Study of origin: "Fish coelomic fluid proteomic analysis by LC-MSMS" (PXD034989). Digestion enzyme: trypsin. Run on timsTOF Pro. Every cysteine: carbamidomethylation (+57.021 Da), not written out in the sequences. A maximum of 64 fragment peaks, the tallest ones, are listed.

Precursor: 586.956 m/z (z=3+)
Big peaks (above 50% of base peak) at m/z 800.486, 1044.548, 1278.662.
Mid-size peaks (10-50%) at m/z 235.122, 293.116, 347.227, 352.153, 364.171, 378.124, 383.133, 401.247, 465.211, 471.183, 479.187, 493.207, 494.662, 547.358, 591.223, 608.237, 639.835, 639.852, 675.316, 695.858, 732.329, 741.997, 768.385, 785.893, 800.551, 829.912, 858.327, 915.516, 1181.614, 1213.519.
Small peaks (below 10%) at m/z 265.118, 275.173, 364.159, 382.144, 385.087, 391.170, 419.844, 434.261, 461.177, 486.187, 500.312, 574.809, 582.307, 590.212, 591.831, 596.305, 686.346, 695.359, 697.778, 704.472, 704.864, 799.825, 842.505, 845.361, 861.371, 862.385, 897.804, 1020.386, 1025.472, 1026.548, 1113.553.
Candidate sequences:
1. TSYEPHEDPGVLSVTK: 99%
Molecular formula: C77H119N19O28
Order taken from the database: T1-S2, P9-L12, V14-K16
Marked peaks: y3 at 347.227 | b3 at 352.153 | int EPH at 364.159 | y4 at 434.261 | b8-H2O^2 at 471.183 | int PHED at 479.187 | int EPHE at 493.207 | y11-H2O^2 at 582.307 | y12^2 at 639.835 | y13-H2O^2 at 695.359 | y13-NH3^2 at 695.858 | y14^2 at 785.893 | y8 at 800.486 | y9 at 915.516 | y10-H2O at 1026.548 | y10 at 1044.548 | y11 at 1181.614 | y12 at 1278.662